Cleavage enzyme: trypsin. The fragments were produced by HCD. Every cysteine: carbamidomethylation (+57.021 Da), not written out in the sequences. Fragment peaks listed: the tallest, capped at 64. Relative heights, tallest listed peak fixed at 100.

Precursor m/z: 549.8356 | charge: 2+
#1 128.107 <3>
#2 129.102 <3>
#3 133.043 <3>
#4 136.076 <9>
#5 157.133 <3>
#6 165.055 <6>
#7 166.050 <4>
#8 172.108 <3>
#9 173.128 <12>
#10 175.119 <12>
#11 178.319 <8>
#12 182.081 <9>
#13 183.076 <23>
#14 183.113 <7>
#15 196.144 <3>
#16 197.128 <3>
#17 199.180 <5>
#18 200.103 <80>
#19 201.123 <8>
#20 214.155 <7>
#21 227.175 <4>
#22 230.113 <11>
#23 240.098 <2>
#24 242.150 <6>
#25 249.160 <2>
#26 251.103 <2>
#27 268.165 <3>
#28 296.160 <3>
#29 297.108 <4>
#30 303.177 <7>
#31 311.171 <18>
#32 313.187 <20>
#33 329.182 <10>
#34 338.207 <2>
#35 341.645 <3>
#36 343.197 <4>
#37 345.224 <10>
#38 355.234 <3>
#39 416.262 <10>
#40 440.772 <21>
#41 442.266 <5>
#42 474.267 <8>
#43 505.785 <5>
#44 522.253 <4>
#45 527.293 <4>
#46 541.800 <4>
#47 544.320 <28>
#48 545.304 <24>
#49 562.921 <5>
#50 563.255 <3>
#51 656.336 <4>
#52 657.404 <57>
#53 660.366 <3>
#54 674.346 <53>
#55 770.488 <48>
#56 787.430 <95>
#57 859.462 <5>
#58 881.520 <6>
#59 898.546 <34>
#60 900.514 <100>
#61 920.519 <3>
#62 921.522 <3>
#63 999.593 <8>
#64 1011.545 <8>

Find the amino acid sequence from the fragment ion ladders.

For precursor m/z 549.8356 and charge 2+: neutral mass 1097.657 Da.

Start at 19.018 (water plus a proton) and follow the y series from the C-terminus:
y1 175.119: +156.101 = R
y2 303.177: +128.058 = Q
y3 416.262: +113.085 = L/I
y4 544.320: +128.058 = Q
y5 657.404: +113.084 = L/I
y6 770.488: +113.084 = L/I
y7 898.546: +128.058 = Q
y8 999.593: +101.047 = T
What is left from the last y ion to MH+: 99.07 = V

Reading from the N-terminal end, the b series starts at a proton (1.007):
b2 201.123: +200.116 = a mass that would fit L/I + S, or T + V
b3 329.182: +128.059 = Q
b4 442.266: +113.084 = L/I

Result: VTQIIQLQR, 1097.656 Da (calculated). The mass differences alone cannot distinguish L from I.

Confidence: high
Explained peaks: 173.128: a2 | 175.119: y1 | 183.113: b2-H2O | 201.123: b2 | 303.177: y2 | 311.171: b3-H2O | 329.182: b3 | 343.197: internal-TQI | 355.234: internal-QII | 416.262: y3 | 442.266: b4 | 527.293: y4-NH3 | 544.320: y4 | 657.404: y5 | 770.488: y6 | 881.520: y7-NH3 | 898.546: y7 | 999.593: y8
Likely also present: AQILEAEGLR/2 at m/z 550.31, with 200.103: b2 | 313.187: b3 | 345.224: y3 | 474.267: y4 | 545.304: y5 | 674.346: y6 | 787.430: y7 | 900.514: y8